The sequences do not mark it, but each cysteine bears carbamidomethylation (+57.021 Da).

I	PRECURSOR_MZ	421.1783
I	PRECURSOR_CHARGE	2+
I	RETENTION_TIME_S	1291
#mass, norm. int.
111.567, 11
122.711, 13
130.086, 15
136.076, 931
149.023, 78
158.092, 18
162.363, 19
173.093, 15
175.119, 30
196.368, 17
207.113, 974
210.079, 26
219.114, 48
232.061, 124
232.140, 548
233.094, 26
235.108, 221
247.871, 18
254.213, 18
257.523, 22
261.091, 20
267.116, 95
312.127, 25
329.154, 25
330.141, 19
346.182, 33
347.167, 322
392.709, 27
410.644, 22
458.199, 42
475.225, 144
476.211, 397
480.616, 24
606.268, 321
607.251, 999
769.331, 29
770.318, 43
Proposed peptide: AYMEN[Deamidated]GR (prob. 0.99)
PTMs: deamidation on N5; Formula: C34H52N10O13S; Monoisotopic mass: 840.3436 Da; Protein's organism: Homo sapiens; Precursor neutral mass: 840.342 Da
Fragment annotation: imm. Y at 136.076; y1-NH3+ at 158.092; y1+ at 175.119; a2+ at 207.113; y2+ at 232.140; internal-ME-CO at 233.094; b2+ at 235.108; internal-ME at 261.091; y3-H2O+ at 329.154; y3-NH3+ at 330.141; y3+ at 347.167; y4-H2O+ at 458.199; y4+ at 476.211; y5+ at 607.251; y6+ at 770.318

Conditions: organism=Homo sapiens. Cleaved with trypsin. Tandem mass spectra were obtained by HCD.